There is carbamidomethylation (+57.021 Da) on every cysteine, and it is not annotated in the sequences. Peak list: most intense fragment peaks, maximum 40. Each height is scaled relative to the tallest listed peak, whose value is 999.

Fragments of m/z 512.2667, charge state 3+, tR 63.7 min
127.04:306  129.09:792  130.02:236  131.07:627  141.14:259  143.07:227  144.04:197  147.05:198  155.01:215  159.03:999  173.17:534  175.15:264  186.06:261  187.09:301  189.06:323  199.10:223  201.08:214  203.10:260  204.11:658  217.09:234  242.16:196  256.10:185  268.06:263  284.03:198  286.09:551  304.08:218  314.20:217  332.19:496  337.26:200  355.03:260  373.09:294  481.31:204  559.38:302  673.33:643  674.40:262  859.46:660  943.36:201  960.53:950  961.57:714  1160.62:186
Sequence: ASDTSITWNNLKGK
Posterior probability: 0.99
Bond coverage: 8 of 13; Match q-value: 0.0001
Peak assignments: 960.53 [y8+]; 129.09 [y1-H2O+]; 961.57 [y8+ M+1]; 859.46 [y7+]; 204.11 [y2+]; 673.33 [y6+]; 131.07 [a2+]; 332.19 [y3+]; 559.38 [y5+]; 187.09 [y2-NH3+]; 674.40 [y6+ M+1]; 186.06 [y2-H2O+]; 141.14 [b2-H2O+]; 314.20 [y3-H2O+]; 337.26 [y6++]; 147.05 [y1+]; 1160.62 [y10+]; 256.10 [b3-H2O+]

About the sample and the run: Sample from Mus musculus. Protease for the digest: trypsin. Fragments were measured at unit resolution, so match them within 0.5 m/z.